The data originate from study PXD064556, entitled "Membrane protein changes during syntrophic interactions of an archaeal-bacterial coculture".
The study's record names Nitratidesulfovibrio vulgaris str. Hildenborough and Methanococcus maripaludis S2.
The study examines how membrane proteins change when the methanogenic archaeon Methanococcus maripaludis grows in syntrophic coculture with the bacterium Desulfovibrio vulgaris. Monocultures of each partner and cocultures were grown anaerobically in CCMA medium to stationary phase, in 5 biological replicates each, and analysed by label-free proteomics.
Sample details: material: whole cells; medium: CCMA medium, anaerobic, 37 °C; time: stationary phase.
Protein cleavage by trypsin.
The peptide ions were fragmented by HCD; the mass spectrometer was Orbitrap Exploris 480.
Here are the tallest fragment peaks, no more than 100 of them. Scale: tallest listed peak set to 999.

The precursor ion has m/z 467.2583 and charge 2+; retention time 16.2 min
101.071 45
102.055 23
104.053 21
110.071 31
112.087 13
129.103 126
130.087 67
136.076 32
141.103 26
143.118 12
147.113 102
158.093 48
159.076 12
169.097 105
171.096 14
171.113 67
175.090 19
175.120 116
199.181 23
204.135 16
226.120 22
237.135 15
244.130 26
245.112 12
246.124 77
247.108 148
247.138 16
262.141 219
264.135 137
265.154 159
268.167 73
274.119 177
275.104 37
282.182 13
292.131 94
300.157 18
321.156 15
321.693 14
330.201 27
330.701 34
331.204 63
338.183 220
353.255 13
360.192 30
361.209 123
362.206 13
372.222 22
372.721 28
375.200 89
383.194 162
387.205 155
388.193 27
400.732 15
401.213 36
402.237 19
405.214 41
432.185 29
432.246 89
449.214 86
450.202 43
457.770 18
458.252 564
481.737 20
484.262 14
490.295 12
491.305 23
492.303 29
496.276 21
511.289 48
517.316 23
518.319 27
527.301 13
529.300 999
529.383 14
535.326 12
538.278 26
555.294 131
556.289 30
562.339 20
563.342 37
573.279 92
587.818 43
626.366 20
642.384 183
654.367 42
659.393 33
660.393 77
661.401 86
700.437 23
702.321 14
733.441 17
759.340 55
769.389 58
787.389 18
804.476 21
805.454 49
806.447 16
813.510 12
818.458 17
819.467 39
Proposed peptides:
* QYIPAVDK [very strong]
Mods: none; Calculated mass: 932.4967 Da; Precursor error: +5.7 ppm; Share of listed intensity explained: 64%; Organism: Nitratidesulfovibrio vulgaris; Measured neutral mass: 932.502 Da
Annotation: a(1) = 101.071, y(1)-H2O = 129.103, y(1)-NH3 = 130.087, imm Y = 136.076, internal-PA-CO = 141.103, internal-AV-CO = 143.118, y(1) = 147.113, internal-PA = 169.097, internal-AV = 171.113, y(2)-H2O = 244.130, y(2)-NH3 = 245.112, y(2) = 262.141, a(2) = 264.135, y(5)++ = 265.154, internal-PAV = 268.167, b(2)-H2O = 274.119, b(2)-NH3 = 275.104, internal-IPA = 282.182, b(2) = 292.131, y(6)++ = 321.693, y(3) = 361.209, internal-PAVD = 383.194, b(3)-H2O = 387.205, b(3) = 405.214, y(4) = 432.246, parent-H2O++ = 458.252, b(4)-H2O = 484.262, y(5)-H2O = 511.289, y(5) = 529.300, b(5)-H2O = 555.294, y(6) = 642.384, b(6)-H2O = 654.367, b(7)-H2O = 769.389, y(7) = 805.454